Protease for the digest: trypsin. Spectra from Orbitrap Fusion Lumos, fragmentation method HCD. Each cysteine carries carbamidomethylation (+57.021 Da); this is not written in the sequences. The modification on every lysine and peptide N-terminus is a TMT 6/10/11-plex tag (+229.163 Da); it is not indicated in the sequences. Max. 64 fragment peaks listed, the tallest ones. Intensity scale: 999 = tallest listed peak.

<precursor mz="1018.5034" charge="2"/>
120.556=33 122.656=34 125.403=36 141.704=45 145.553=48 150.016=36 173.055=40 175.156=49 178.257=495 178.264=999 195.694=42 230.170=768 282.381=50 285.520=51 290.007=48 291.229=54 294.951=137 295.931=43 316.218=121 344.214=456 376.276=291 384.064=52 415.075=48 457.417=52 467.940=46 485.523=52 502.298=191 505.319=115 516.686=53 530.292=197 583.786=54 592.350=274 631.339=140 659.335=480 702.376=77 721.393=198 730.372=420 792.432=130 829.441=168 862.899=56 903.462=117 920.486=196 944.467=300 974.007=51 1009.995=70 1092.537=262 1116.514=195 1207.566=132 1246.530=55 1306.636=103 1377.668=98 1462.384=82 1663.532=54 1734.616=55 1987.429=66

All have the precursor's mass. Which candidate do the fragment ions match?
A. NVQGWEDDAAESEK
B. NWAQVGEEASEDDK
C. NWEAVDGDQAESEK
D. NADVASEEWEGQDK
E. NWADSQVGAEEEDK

NWEAVDGDQAESEK, choice C.

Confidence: 99%
Fragment assignments:
230.17 tag ion
659.34 b3
344.21 b1
730.37 b4
944.47 b6
376.28 y1
592.35 y3
1092.54 y8
721.39 y4
530.29 b2
920.49 y6
1116.51 b8
502.30 a2
829.44 b5
631.34 a3
1207.57 y9
792.43 y5
316.22 a1
903.46 y6-NH3
505.32 y2
1306.64 y10
1377.67 y11
702.38 a4
1010.00 precursor-NH3^2
173.06 internal DG